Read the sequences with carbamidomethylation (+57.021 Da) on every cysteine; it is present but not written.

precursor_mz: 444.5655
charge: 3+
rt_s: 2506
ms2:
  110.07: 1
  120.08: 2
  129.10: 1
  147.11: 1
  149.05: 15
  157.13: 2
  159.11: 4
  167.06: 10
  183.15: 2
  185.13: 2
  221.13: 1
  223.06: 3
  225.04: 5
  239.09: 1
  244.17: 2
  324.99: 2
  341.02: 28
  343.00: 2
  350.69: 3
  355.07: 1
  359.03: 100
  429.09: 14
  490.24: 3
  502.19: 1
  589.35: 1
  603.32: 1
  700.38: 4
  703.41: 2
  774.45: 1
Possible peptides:
- DDRDLQIESLK: 0.90
PTMs: none | Elemental formula: C55H94N16O22 | Precursor error: +1.4 ppm | Intensity explained: 6% | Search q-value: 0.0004 | Protein's organism: Homo sapiens | Neutral mass: 1330.675 Da | Stretches of unproven order: D1-D4, L5-Q6, I7-L10
Fragment matches: 129.10 y1-H2O | 147.11 y1 | 350.69 y6-NH3++ | 502.19 b4 | 589.35 y5 | 700.38 y6-NH3

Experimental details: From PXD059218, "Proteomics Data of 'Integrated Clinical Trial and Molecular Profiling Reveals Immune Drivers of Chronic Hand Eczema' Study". Sample organism: Homo sapiens. 4-mm lesional hand skin biopsies (or serum); trypsin digestion; label-free shotgun LC-MS/MS on an Orbitrap Exploris 480. Conditions of this sample: material: skin. Enzyme: trypsin. Mass spectrometer: Orbitrap Exploris 480. Fragmentation method: HCD.